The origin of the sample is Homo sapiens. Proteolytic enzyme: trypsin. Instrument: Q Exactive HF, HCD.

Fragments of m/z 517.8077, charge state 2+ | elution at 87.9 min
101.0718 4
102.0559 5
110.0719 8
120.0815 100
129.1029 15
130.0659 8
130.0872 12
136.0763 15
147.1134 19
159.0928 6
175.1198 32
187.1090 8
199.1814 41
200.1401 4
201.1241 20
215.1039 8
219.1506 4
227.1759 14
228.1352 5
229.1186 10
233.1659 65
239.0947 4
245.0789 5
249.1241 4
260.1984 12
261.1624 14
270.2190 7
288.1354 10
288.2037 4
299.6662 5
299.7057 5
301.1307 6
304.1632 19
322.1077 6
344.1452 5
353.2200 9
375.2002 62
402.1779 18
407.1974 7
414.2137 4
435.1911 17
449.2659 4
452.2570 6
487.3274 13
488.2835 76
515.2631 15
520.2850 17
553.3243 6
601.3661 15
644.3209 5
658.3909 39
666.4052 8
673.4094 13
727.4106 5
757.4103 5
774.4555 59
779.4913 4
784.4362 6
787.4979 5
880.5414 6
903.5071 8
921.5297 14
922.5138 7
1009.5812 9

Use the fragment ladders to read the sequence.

The precursor is at m/z 517.8077, its charge is 2+, and its neutral mass is 1033.601 Da.

y ladder, read from the C-terminal end, beginning with water plus a proton (19.018):
y1 147.1134: +128.0956 = K
y2 260.1984: +113.0850 = L/I
y4 487.3274: +227.1290 = a gap that may be A + R, or L/I + N, or Q + V (this step gives no order)
y5 673.4094: +186.0820 = W
y6 774.4555: +101.0461 = T
y7 921.5297: +147.0742 = F
The last y ion falls 113.08 short of MH+, which corresponds to L/I

Partial sequence: LFTW[gap 227.1290]LK. Mass does not tell L from I, so L stands for either.

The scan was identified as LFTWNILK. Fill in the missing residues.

Gap 227.1290 -> NI (227.127)
The peptide's calculated mass is 1033.596 Da.

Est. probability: 0.99
Explained peaks: 120.0815 is F immonium, 129.1029 is y1-H2O, 130.0872 is y1-NH3, 147.1134 is y1, 159.0928 is W immonium, 233.1659 is a2, 260.1984 is y2, 261.1624 is b2, 402.1779 is internal TWN, 414.2137 is internal WNI, 452.2570 is y7-H2O++, 487.3274 is y4, 515.2631 is internal TWNI, 644.3209 is b5-H2O, 673.4094 is y5, 757.4103 is b6-H2O, 774.4555 is y6, 903.5071 is y7-H2O, 921.5297 is y7
Probable co-eluting peptide: VEDVVETLLQLHR, charge 3, m/z 517.63; its peaks: 175.1198 is y1, 229.1186 is b2, 344.1452 is b3, 553.3243 is y4, 666.4052 is y5, 779.4913 is y6, 880.5414 is y7, 1009.5812 is y8